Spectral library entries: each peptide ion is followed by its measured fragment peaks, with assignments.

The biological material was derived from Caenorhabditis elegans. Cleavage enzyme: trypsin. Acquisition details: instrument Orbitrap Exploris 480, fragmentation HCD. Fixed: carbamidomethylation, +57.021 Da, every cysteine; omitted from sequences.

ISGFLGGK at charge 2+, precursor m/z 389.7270
120.080 999 immonium F
120.090 60
126.612 37
136.074 59
140.070 40
173.128 196 a2
175.089 88
175.118 59
177.101 212
185.091 63
185.672 36
195.076 163
201.122 47 b2
204.134 44 y2
212.322 33
213.086 44
261.155 150 y3
292.126 76 internal SGF
317.420 39
374.239 61 y4
577.308 88
578.324 186 y6
579.317 87
648.347 135
665.358 401 y7
735.905 40
810.121 42
Est. probability: 98%

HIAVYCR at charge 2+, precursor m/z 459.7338
120.081 70
129.102 169
130.086 77
133.042 74 immonium C(cam)
136.074 56 immonium Y
138.066 69
141.103 66
147.112 165
157.130 48
171.148 57
175.118 254 y1
178.133 68
217.083 46
223.154 896 a2
227.100 48
244.163 58
251.148 249 b2
260.194 55
293.245 55
304.175 73 b3-H2O
318.124 57 y2-NH3
345.222 68
350.681 87
393.263 56 a4
402.701 49
421.250 61 b4
429.224 52
450.240 83
450.726 61 prec-H2O 2+
498.214 64 y3
561.295 145
577.302 72
596.451 50
597.283 97 y4
668.316 999 y5
690.679 63
721.327 118
781.401 433 y6
816.898 67
Est. probability: 99%

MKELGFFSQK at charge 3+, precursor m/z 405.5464
120.080 999 immonium F
129.065 50
129.102 412 y1-H2O
130.085 121 y1-NH3
136.075 75
141.102 51
143.117 51
147.112 241 y1
157.132 30
159.111 107
169.097 56
173.127 38
175.118 98
177.102 55
183.149 48
185.164 40
187.106 34
199.179 54
201.122 116
211.142 34
216.098 50
226.117 36
229.117 40
240.133 51
244.128 44
255.139 70 y4 2+
257.161 33 y2-H2O
258.143 84 y2-NH3
275.170 48 y2
275.207 72
288.664 33
303.172 42
327.161 33
328.674 35 y5 2+
339.685 50
341.216 53
349.219 337
362.202 281 y3
388.180 80
416.258 30
422.189 56
430.722 39
444.717 93
450.244 60
456.241 61
491.246 47
506.261 33
509.269 257 y4
518.208 47
528.760 47
529.345 71
542.294 33 y9 2+
559.289 50 b5
600.382 195
603.291 33
620.283 89
656.338 38 y5
694.350 29
697.430 123
706.353 36 b6
733.374 90
775.347 64
776.336 41
826.432 30 y7
Est. probability: 99%

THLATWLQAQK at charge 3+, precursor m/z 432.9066
120.080 708
129.102 385 y1-H2O
130.065 252
144.080 999
145.097 219
147.112 274 y1
158.092 112
159.091 656 immonium W
166.060 741
171.091 167
173.092 225
173.128 302
175.118 333
182.059 125
187.086 169
191.117 173
197.128 146
199.179 732
200.139 163
201.123 134
219.112 164
227.175 229
232.140 529
239.113 335 b2
242.148 151
251.150 228
257.160 120 y2-H2O
258.144 282 y2-NH3
279.141 250
345.222 146
346.209 240 y3
347.166 255
352.197 201 b3
384.233 160
418.759 211
423.239 141 b4
423.746 447
424.741 174
456.251 108
457.239 350 y4-NH3
458.307 268
467.306 216
474.265 264 y4
476.207 316
480.254 108
494.265 136
496.280 114
506.271 253 b5-H2O
524.279 159 b5
569.344 250
586.363 582
587.357 341 y5
589.295 248
607.348 107
640.392 129
643.344 124
664.371 311
665.365 126
666.348 124
692.395 295
699.454 212
704.325 130
710.364 195 b6
787.459 124
Est. probability: 99%